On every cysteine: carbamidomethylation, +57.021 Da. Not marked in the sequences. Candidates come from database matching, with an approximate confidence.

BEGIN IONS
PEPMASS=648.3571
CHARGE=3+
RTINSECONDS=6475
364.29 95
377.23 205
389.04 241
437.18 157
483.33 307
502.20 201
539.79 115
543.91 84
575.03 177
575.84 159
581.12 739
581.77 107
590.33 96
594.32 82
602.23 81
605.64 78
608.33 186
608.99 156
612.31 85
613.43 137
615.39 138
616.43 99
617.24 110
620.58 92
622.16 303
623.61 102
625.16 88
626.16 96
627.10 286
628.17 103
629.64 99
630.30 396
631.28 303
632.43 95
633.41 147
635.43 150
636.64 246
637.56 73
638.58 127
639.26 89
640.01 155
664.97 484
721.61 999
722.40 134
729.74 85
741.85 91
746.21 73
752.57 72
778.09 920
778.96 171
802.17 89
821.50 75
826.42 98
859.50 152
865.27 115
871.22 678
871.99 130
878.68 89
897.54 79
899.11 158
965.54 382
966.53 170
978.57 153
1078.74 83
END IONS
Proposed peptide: SDWLILHIPDAHLWVK
Certainty: 99%
Alternative assignments: -
Modified residues: none | Elemental formula: C94H139N23O22 | Error: +1.5 ppm | From protein: Small ribosomal subunit protein mS29 (Dap3, A0A0G2K264) | Protein positions: 146-161 | Order not shown by the fragments: S1-D2, P9-V15
Peak identities: b3 389.04, y8²⁺ 483.33, b4 502.20, y9²⁺ 539.79, y14³⁺ 581.12, y10²⁺ 608.33, b5 615.39, y11²⁺ 664.97, y12²⁺ 721.61, y13²⁺ 778.09, y14²⁺ 871.22, b15²⁺ 899.11, y8 965.54, y8 iso1 966.53, b8 978.57, y9 1078.74

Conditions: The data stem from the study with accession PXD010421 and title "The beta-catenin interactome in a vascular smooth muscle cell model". Sample: Rattus norvegicus. The proteins were cleaved with trypsin. Instrument used: LTQ Orbitrap Elite. Fragmentation used: CID. Fragment m/z values are accurate only to about 0.5.